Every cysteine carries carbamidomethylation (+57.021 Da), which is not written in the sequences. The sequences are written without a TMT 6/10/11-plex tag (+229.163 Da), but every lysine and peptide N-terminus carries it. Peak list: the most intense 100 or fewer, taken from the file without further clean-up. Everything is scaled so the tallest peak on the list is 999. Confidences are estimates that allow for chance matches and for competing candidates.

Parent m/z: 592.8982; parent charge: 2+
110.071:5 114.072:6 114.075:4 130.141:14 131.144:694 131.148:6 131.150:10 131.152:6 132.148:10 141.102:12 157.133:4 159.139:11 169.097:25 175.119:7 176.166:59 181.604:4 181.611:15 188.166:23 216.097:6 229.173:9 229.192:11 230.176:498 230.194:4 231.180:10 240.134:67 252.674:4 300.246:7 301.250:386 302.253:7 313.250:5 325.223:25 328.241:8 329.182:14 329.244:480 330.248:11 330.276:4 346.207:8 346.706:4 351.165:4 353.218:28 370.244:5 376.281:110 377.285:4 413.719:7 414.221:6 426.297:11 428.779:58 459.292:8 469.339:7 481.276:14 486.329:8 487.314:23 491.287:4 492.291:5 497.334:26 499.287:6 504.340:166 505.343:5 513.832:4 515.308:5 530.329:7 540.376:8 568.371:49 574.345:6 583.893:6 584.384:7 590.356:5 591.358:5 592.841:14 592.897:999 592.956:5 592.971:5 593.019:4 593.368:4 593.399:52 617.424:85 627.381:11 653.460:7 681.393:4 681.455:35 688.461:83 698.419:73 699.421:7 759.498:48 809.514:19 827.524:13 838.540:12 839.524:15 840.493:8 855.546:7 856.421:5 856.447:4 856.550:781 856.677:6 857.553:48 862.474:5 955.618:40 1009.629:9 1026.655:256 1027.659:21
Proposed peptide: VPAAIQK
Estimated confidence: 0.99
Modified residues: only the fixed ones
Theoretical neutral mass: 1183.7694 Da
Precursor error: +10.5 ppm
Explained intensity: 74%
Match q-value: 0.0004
Protein's organism: Escherichia coli
Precursor neutral mass: 1183.782 Da
Peptide ends: one end was not made by the enzyme
Order not fixed by the main ion series: none
Fragment annotation: 130.141: tag reporter; 131.144: tag reporter; 131.148: tag reporter; 131.150: tag reporter; 131.152: tag reporter; 141.102: internal-PA-CO; 169.097: internal-PA; 301.250: a1; 302.253: a1 isotope; 329.244: b1; 330.248: b1 isotope; 376.281: y1; 377.285: y1 isotope; 426.297: b2; 428.779: y6++; 469.339: a3; 486.329: y2-H2O; 487.314: y2-NH3; 497.334: b3; 504.340: y2; 505.343: y2 isotope; 540.376: a4; 568.371: b4; 583.893: parent-H2O++; 584.384: parent-NH3++; 592.897: parent++; 617.424: y3; 653.460: a5; 681.455: b5; 688.461: y4; 759.498: y5; 809.514: b6; 839.524: y6-NH3; 856.550: y6; 857.553: y6 isotope

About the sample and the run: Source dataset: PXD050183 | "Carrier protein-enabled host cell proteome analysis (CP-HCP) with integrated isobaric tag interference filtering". The sample is from Escherichia coli. Experimental condition: strain: DH5-alpha; material: cell lysate digest; medium: LB broth. The protease used was trypsin. Which instrument and fragmentation? Orbitrap Fusion and HCD.